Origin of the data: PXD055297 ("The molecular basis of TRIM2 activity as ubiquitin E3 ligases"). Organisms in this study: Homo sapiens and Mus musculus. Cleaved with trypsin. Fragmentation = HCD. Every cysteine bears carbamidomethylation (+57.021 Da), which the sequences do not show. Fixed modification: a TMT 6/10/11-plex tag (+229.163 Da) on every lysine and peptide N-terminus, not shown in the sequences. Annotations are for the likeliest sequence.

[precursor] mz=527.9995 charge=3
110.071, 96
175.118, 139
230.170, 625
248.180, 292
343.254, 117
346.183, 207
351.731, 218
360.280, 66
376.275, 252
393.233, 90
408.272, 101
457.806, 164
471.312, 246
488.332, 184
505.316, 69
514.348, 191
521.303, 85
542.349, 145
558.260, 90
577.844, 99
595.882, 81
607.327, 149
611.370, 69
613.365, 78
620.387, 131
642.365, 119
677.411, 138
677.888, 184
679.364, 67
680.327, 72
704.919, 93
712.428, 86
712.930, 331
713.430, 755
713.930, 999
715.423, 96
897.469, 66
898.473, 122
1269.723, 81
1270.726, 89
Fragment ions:
376.28	y1 +K
505.32	y2 +E
488.33	y4^2 +KL
393.23	b1 +Y
607.33	b3 +VD
230.17	intact tag
Peptide: YVDKLEK, probability 90%
Mods: only the fixed ones
Formula: C65[13C]12H127N12[15N]3O19